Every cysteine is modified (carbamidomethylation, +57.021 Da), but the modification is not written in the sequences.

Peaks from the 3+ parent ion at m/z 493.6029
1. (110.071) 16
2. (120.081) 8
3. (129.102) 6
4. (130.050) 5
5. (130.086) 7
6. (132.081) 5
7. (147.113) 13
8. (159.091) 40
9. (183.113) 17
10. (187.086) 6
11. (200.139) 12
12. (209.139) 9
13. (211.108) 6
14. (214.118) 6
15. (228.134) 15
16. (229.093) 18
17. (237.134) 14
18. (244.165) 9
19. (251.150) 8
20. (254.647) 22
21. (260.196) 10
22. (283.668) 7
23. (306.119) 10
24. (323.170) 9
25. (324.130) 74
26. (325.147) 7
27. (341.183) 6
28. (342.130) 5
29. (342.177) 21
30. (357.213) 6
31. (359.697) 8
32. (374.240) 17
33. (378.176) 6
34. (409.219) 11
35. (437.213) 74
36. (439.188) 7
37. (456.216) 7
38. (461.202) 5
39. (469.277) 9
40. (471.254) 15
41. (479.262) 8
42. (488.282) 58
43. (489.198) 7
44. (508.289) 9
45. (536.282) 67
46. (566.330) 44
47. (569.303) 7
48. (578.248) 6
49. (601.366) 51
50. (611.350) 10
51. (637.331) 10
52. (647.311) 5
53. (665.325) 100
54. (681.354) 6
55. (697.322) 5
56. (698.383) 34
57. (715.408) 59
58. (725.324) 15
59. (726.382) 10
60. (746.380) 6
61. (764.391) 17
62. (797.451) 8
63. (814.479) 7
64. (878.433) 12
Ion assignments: b6 (665.325), b3 (324.130), b4 (437.213), b5 (536.282), y6 (715.408), y4 (488.282), y5 (601.366), y6-NH3 (698.383), int NLN (342.177), int NN (229.093), y3 (374.240), b7 (764.391), imm. H (110.071), int NL (228.134), y4-NH3 (471.254), y1 (147.113), b8 (878.433), int NL-CO (200.139), a4 (409.219), y2 (260.196), a6 (637.331), b3-H2O (306.119), a5 (508.289), y7-NH3 (797.451), int HL (251.150), int HLVE (479.262), int NLNN (456.216), y7 (814.479), y1-NH3 (130.086), y1-H2O (129.102), b7-H2O (746.380), y3-NH3 (357.213), int VN (214.118), b6-H2O (647.311)
Top hit: DAHLVEVNLNNIK (confidence 99%)
Modifications: none
Chemical formula: C64H107N19O21
Monoisotopic mass: 1477.7889 Da
Matched intensity: 71%
Protein: Tropomodulin-3 (TMOD3, Q9NYL9)
Residues: 197-209
Species: Homo sapiens
Order not fixed by the main ion series: D1-H3

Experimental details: The material is from Homo sapiens. Fragmentation mode: HCD.